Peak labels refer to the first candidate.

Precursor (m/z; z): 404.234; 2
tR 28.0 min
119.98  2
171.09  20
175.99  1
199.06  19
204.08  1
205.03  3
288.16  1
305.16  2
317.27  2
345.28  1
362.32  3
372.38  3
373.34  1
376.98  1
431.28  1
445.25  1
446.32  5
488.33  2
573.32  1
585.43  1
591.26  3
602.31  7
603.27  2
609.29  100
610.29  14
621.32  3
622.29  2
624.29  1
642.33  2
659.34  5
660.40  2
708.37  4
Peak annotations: y4 at 446.32 | y5 at 609.29 | y6 at 708.37 | b2 at 199.06 | b3 at 362.32 | y5-H2O at 591.26 | a2 at 171.09 | y5 M+1 at 610.29
Best match: VVYTTPK
Match confidence: 0.99
Runners-up: n/a
Elemental formula: C38H62N8O11
Calculated monoisotopic mass: 806.4538 Da
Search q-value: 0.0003
Protein: P146 adhesin like-protein, p97 paralog (p146, Q5ZZM3)
Position in protein: 1114-1120
Species: Mesomycoplasma hyopneumoniae
Observed mass: 806.453 Da
Residues the ladder does not order: T4-K7

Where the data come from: The study's record names Mesomycoplasma hyopneumoniae 232 and Mycoplasma feriruminatoris. Sample conditions: strain: 232; material: cells; medium: Hayflick medium without glucose with 0.5% sodium pyruvate; time: 48 h growth. The digesting enzyme was trypsin. Fragment spectra were generated by CID and measured on LTQ Orbitrap Velos. The fragment scans are low resolution (about ±0.5 m/z).